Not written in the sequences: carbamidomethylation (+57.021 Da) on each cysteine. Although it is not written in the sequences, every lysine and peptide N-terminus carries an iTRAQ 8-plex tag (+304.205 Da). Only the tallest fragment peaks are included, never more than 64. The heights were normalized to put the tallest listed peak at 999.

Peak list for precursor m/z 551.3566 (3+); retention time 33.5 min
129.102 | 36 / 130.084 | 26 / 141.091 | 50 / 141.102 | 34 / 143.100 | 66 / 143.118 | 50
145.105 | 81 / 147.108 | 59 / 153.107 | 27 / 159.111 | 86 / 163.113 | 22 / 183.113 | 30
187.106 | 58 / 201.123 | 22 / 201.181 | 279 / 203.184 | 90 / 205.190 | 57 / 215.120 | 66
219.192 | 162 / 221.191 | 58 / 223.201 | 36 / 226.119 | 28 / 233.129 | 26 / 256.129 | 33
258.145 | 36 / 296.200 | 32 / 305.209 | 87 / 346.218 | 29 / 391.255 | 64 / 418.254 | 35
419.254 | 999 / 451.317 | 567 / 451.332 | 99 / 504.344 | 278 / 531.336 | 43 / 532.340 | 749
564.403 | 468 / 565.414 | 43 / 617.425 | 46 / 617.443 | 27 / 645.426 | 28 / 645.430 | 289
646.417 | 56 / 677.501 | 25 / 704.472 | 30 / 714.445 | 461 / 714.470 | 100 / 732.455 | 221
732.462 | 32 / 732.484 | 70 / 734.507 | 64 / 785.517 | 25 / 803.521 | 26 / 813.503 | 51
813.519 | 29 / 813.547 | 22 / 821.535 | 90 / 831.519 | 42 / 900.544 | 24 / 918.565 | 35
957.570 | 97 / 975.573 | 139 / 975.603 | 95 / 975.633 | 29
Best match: NLLSVSGILK
How sure: 99%
PTMs: only the fixed ones
Monoisotopic mass: 1651.0494 Da
Mass error: -0.8 ppm
Explained intensity: 65%
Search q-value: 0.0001
Measured neutral mass: 1651.048 Da
Identified fragments: internal-SV-CO 159.111, internal-LS-H2O 183.113, internal-SV 187.106, internal-LS 201.123, internal-SGI 258.145, a1+ 391.255, b1+ 419.254, y1+ 451.317, a2+ 504.344, b2+ 532.340, y2+ 564.403, a3+ 617.425, b3+ 645.426, b4-H2O+ 714.445, b4+ 732.455, y4+ 734.507, y5-H2O+ 803.521, b5-H2O+ 813.519, y5+ 821.535, b5+ 831.519, b6-H2O+ 900.544, b6+ 918.565, b7-H2O+ 957.570, b7+ 975.573

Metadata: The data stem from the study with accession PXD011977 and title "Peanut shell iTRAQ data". The specimen is from Arachis hypogaea. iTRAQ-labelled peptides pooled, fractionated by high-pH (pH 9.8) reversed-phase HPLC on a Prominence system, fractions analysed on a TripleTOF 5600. Recorded for this sample: run type: fraction series; material: shell; extract: high-pH reversed-phase peptide fraction; itraq channels: mixed treatment conditions. Protein cleavage by trypsin. Measurements were performed with TripleTOF 5600 as the instrument.